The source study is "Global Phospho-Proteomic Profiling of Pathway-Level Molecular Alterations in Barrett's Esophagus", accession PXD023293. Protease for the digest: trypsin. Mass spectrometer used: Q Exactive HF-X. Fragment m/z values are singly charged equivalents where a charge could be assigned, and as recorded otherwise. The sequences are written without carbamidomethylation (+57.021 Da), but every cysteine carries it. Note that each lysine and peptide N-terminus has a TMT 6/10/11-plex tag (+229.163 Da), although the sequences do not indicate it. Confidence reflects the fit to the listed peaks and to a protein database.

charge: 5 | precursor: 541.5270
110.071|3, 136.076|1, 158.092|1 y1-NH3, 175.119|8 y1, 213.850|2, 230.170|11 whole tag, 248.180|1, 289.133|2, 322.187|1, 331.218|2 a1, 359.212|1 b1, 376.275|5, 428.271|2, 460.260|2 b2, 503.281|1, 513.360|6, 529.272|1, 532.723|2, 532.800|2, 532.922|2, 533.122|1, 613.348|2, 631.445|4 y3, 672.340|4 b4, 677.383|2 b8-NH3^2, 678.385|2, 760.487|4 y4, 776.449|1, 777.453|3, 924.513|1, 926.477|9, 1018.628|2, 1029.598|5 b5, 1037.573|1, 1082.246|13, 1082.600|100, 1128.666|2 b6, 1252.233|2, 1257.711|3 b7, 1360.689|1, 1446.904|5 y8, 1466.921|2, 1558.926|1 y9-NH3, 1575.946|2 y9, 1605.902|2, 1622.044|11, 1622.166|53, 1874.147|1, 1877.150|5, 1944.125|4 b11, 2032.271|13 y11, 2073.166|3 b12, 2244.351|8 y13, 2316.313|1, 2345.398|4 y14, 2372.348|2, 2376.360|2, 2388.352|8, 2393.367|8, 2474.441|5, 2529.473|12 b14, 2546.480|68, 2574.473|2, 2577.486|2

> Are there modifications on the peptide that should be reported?
No reportable modification.

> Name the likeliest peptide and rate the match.
ETPDKVELSKEEVKR
Estimated confidence: 0.99